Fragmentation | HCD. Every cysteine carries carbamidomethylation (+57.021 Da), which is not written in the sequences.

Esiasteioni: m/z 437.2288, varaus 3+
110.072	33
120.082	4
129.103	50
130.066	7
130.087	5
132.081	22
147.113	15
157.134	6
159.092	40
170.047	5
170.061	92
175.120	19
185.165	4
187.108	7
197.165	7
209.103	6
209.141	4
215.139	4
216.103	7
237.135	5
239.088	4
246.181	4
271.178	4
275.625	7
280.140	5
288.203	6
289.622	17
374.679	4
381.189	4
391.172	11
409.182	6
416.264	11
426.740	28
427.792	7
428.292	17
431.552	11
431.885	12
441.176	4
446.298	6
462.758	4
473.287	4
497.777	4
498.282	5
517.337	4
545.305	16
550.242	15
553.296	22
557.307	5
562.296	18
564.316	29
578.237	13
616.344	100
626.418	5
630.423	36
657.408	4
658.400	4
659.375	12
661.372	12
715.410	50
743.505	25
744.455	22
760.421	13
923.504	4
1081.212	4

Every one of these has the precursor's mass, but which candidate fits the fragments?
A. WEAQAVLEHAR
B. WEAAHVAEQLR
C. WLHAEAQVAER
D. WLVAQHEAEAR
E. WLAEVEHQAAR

The answer is WEAAHVAEQLR, option B. The counts of b and y ions that match are 4 for A, 10 for B, 2 for C, 2 for D and 2 for E.

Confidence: 99%
Peak annotations:
  616.344 y(5)
  715.410 y(6)
  159.092 imm. W
  110.072 imm. H
  426.740 y(7) 2+
  553.296 y(10)-H2O 2+
  175.120 y(1)
  562.296 y(10) 2+
  545.305 y(4)
  431.885 precursor-NH3 3+ isotope
  416.264 y(3)
  431.552 precursor-NH3 3+
  288.203 y(2)
  409.182 EAAH internal
  280.140 AAH internal
  498.282 y(9) 2+ isotope
  497.777 y(9) 2+
  271.178 y(2)-NH3
  923.504 y(8)